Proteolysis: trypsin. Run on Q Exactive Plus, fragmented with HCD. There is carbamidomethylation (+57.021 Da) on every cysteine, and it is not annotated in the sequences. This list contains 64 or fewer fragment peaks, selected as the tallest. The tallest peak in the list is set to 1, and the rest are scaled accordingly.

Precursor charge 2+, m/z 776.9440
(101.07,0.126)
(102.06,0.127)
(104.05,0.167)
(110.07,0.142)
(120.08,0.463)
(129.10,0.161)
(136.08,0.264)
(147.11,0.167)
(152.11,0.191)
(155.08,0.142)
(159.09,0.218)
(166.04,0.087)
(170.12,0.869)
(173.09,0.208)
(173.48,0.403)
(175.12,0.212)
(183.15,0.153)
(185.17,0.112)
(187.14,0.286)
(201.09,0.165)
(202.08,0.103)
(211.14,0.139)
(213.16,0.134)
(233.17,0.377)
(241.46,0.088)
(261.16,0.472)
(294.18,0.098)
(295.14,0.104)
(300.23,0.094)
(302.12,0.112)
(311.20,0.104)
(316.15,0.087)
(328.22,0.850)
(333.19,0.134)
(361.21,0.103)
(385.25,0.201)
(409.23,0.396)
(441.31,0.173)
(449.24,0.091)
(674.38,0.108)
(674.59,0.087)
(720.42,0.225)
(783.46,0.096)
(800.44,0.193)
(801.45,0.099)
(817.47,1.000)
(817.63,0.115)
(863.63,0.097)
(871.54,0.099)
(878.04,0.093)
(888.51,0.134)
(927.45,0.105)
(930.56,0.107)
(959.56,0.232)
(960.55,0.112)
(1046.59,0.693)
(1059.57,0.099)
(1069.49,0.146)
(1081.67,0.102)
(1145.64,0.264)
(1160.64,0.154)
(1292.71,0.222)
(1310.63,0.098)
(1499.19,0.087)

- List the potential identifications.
  IFFVSAK[+86.0368]EVLSAR
Probability: 90%
Lower-ranked matches: none in contention

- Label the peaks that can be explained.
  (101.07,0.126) [unassigned]
(102.06,0.127) [imm E]
(104.05,0.167) [unassigned]
(110.07,0.142) [unassigned]
(120.08,0.463) [imm F]
(129.10,0.161) [unassigned]
(136.08,0.264) [unassigned]
(147.11,0.167) [unassigned]
(152.11,0.191) [unassigned]
(155.08,0.142) [unassigned]
(159.09,0.218) [unassigned]
(166.04,0.087) [unassigned]
(170.12,0.869) [unassigned]
(173.09,0.208) [unassigned]
(173.48,0.403) [unassigned]
(175.12,0.212) [y1]
(183.15,0.153) [unassigned]
(185.17,0.112) [unassigned]
(187.14,0.286) [unassigned]
(201.09,0.165) [unassigned]
(202.08,0.103) [unassigned]
(211.14,0.139) [unassigned]
(213.16,0.134) [unassigned]
(233.17,0.377) [a2]
(241.46,0.088) [unassigned]
(261.16,0.472) [b2]
(294.18,0.098) [unassigned]
(295.14,0.104) [unassigned]
(300.23,0.094) [unassigned]
(302.12,0.112) [unassigned]
(311.20,0.104) [unassigned]
(316.15,0.087) [unassigned]
(328.22,0.850) [unassigned]
(333.19,0.134) [y3]
(361.21,0.103) [unassigned]
(385.25,0.201) [unassigned]
(409.23,0.396) [unassigned]
(441.31,0.173) [unassigned]
(449.24,0.091) [unassigned]
(674.38,0.108) [y6]
(674.59,0.087) [unassigned]
(720.42,0.225) [unassigned]
(783.46,0.096) [unassigned]
(800.44,0.193) [unassigned]
(801.45,0.099) [unassigned]
(817.47,1.000) [unassigned]
(817.63,0.115) [unassigned]
(863.63,0.097) [unassigned]
(871.54,0.099) [unassigned]
(878.04,0.093) [unassigned]
(888.51,0.134) [y7]
(927.45,0.105) [unassigned]
(930.56,0.107) [unassigned]
(959.56,0.232) [y8]
(960.55,0.112) [unassigned]
(1046.59,0.693) [y9]
(1059.57,0.099) [unassigned]
(1069.49,0.146) [unassigned]
(1081.67,0.102) [unassigned]
(1145.64,0.264) [y10]
(1160.64,0.154) [unassigned]
(1292.71,0.222) [y11]
(1310.63,0.098) [unassigned]
(1499.19,0.087) [unassigned]

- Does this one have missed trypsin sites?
  Zero.